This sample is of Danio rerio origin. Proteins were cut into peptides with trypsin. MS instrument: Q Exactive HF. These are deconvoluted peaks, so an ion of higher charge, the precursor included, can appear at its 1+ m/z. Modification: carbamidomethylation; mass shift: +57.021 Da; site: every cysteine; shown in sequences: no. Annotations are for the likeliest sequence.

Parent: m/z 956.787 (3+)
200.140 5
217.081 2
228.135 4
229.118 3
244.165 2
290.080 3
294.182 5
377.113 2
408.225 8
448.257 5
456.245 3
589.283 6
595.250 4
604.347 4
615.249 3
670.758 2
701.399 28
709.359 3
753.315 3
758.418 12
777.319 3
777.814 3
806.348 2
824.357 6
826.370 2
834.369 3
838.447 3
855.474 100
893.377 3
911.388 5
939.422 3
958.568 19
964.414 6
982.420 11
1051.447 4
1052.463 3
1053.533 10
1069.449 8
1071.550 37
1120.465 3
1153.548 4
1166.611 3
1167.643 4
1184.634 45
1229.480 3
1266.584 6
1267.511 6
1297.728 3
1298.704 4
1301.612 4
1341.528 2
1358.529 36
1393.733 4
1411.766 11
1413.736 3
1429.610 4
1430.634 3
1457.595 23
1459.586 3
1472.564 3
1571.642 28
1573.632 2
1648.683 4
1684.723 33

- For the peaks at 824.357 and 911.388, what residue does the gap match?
  That is a gap of 87.031, so it matches serine (S) (residue mass 87.032).

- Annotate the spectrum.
  294.182 y2+, 408.225 y3+, 604.347 y5+, 701.399 y6+, 758.418 y7+, 855.474 y8+, 1071.550 y10+, 1184.634 y11+, 1297.728 y12+, 1411.766 y13+, 229.118 b2+, 595.250 b5+, 753.315 b7+, 824.357 b8+, 911.388 b9+, 982.420 b10+, 1069.449 b11+, 1229.480 b12+, 615.249 b12++, 1358.529 b13+, 1457.595 b14+, 1571.642 b15+, 1684.723 b16+, 838.447 y8-NH3+, 1053.533 y10-H2O+, 1166.611 y11-H2O+, 1393.733 y13-H2O+, 806.348 b8-H2O+, 893.377 b9-H2O+, 964.414 b10-H2O+, 1051.447 b11-H2O+, 670.758 b13-H2O++, 777.319 b15-H2O++, 777.814 b15-NH3++, 1429.610 a14+, 200.140 int. NI-CO, 217.081 int. DT, 228.135 int. NI, 290.080 int. CE, 377.113 int. SCE, 448.257 int. PGPPV, 456.245 int. EVNI

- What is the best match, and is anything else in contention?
  VENDHGTASASCEVNILDTPGPPVNFK (0.99)

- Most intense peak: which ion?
  The peak at m/z 855.474 comes from y8+, that is, the last 8 residues (PGPPVNFK), charge 1+.

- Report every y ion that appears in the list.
  y2, y3, y5, y6, y7, y8, y10, y11, y12 and y13.

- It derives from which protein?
  Titin isoform X1 (ttn.2, A0AC58GHF7), residues 13476 to 13502.

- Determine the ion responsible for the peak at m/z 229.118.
  m/z 229.118 represents b2+, namely the first 2 residues (VE), charge 1+.